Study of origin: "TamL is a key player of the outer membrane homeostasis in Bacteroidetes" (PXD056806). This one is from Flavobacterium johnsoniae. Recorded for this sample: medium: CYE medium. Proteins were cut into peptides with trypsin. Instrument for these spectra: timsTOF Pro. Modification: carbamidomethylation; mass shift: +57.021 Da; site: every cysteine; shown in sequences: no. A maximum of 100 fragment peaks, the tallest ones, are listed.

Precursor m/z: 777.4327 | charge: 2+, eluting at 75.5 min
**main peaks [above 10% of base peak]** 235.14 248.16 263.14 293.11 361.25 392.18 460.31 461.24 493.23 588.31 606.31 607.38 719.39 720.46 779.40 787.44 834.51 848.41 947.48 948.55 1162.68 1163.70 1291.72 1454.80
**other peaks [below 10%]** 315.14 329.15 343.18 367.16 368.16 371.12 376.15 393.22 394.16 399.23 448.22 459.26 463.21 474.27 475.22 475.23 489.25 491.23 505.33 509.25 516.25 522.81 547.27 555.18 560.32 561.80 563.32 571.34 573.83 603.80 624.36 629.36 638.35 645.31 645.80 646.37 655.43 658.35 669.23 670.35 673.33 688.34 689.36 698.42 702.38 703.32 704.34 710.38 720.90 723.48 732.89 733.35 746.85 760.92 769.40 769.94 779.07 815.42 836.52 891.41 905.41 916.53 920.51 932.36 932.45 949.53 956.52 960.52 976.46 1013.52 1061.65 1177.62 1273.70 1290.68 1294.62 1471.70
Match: VYETINNLFVITK
Confidence: 0.99
Elemental formula: C73H116N16O21
Calculated mass: 1552.8501 Da
Matched intensity: 50%
Bond coverage: 10 of 12
Protein: SusC-like TonB-dependent receptor (Fjoh_3127, A5FF77)
Residues: 954-966
Taxon: Flavobacterium johnsoniae
Measured neutral mass: 1552.851 Da
Order not fixed by the main ion series: I11-K13
Peak annotations: 235.14: a2, 263.14: b2, 293.11: internal-YE, 361.25: y3, 392.18: b3, 394.16: internal-YET, 460.31: y4, 474.27: internal-NLFV, 475.22: b4-H2O, 493.23: b4, 522.81: y9-NH3++, 588.31: b5-H2O, 606.31: b5, 607.38: y5, 646.37: y11++, 703.32: b6-NH3, 719.39: y12-NH3++, 720.46: y6, 834.51: y7, 947.48: b8, 948.55: y8, 1061.65: y9, 1162.68: y10, 1273.70: y11-H2O, 1291.72: y11, 1454.80: y12